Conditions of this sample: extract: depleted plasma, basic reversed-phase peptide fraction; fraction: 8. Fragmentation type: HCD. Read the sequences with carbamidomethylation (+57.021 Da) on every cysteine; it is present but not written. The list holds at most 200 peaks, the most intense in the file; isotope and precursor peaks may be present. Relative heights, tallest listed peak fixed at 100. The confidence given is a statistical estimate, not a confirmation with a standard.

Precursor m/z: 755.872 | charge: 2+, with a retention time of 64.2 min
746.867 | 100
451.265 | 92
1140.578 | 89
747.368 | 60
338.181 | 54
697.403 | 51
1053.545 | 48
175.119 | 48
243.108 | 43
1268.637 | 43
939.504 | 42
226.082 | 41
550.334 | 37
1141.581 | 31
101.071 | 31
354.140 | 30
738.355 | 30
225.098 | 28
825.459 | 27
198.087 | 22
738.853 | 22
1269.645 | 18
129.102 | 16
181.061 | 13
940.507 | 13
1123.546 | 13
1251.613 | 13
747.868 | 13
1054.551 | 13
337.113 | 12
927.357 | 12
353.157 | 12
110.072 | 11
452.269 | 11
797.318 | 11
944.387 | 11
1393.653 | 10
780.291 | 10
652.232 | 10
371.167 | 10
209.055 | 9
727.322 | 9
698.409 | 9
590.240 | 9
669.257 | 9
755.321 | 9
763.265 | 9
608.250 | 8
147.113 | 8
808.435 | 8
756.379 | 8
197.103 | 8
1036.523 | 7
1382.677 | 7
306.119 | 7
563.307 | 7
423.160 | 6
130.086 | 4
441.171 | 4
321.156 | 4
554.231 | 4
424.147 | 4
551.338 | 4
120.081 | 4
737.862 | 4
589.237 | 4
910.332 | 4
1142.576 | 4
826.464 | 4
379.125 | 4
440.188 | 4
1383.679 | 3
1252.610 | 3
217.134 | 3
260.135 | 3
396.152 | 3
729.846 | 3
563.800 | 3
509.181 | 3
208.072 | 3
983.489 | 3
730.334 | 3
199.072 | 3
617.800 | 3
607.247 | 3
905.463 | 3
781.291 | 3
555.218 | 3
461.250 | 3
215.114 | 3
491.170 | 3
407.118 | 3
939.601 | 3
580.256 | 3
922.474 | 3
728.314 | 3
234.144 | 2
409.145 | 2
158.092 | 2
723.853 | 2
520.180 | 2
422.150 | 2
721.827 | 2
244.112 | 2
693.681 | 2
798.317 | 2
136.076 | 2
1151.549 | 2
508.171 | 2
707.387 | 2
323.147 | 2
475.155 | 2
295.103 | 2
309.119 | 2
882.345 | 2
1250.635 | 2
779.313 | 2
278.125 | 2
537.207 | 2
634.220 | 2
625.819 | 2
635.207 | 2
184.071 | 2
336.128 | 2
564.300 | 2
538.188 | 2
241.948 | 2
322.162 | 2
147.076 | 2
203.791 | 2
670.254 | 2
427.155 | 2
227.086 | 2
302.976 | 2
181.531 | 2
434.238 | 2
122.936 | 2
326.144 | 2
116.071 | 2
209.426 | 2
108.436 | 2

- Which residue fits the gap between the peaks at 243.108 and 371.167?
  Difference 128.059, in line with glutamine (Q) (residue mass 128.059).

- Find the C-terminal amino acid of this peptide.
  Arginine [R].

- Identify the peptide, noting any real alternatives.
  QNQSNNQFVLYR (99%)

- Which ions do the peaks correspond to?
  101.071 = a1, 120.081 = Imm-F, 136.076 = Imm-Y, 158.092 = y1-NH3, 175.119 = y1, 215.114 = a2, 225.098 = b2-H2O, 226.082 = b2-NH3, 227.086 = b2-NH3+i, 243.108 = b2, 244.112 = b2+i, 321.156 = y2-NH3, 322.162 = y2-NH3+i, 338.181 = y2, 353.157 = b3-H2O, 354.140 = b3-NH3, 371.167 = b3, 434.238 = y3-NH3, 440.188 = b4-H2O, 441.171 = b4-NH3, 451.265 = y3, 452.269 = y3+i, 550.334 = y4, 551.338 = y4+i, 554.231 = b5-H2O, 555.218 = b5-NH3, 625.819 = y10-H2O(2+), 669.257 = b6-NH3, 697.403 = y5, 698.409 = y5+i, 746.867 = p-H2O(2+), 747.368 = p-H2O(2+)+i, 747.868 = p-H2O(2+)+2i, 797.318 = b7-NH3, 798.317 = b7-NH3+i, 808.435 = y6-NH3, 825.459 = y6, 826.464 = y6+i, 922.474 = y7-NH3, 939.504 = y7, 940.507 = y7+i, 944.387 = b8-NH3, 1036.523 = y8-NH3, 1053.545 = y8, 1054.551 = y8+i, 1123.546 = y9-NH3, 1140.578 = y9, 1141.581 = y9+i, 1142.576 = y9+2i, 1250.635 = y10-H2O, 1251.613 = y10-NH3, 1252.610 = y10-NH3+i, 1268.637 = y10, 1269.645 = y10+i, 1382.677 = y11, 1383.679 = y11+i

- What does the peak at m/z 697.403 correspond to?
  m/z 697.403 is identified as y5, representing the last 5 residues (FVLYR), charge 1+.